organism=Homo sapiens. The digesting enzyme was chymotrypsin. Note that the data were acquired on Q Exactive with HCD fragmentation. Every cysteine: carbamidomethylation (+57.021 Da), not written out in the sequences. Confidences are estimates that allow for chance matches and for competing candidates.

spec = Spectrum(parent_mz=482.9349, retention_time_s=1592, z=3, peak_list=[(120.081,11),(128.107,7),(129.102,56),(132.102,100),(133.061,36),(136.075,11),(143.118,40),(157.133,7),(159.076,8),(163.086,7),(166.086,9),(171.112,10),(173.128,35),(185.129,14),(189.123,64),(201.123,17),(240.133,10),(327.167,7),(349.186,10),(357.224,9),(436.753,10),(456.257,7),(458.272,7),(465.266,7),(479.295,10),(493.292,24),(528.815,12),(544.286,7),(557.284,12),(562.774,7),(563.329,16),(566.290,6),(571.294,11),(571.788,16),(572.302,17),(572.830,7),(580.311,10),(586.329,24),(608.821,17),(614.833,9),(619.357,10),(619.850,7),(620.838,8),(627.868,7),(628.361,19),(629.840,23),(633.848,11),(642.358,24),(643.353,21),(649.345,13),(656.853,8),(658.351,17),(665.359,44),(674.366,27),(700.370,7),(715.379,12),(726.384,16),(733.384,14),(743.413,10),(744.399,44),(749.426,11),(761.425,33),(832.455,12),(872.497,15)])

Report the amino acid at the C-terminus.
Leucine or isoleucine (L/I).

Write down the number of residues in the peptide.
The peptide has 14 residues.

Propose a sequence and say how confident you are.
VTRTQGTKIASDGL
Match probability: 0.99

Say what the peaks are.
[(132.102, "y1"), (157.133, "int(IA-CO)"), (159.076, "int(GT)"), (171.112, "y2-H2O"), (173.128, "a2"), (185.129, "int(IA)"), (189.123, "y2"), (201.123, "b2"), (357.224, "b3"), (436.753, "b8++"), (458.272, "b4"), (493.292, "b9++"), (528.815, "b10++"), (586.329, "b5"), (614.833, "y12-H2O++"), (620.838, "b12-H2O++"), (629.840, "b12++"), (643.353, "b6"), (649.345, "b13-H2O++"), (658.351, "b13++"), (665.359, "y13-H2O++"), (674.366, "y13++"), (726.384, "b7-H2O"), (744.399, "b7"), (872.497, "b8")]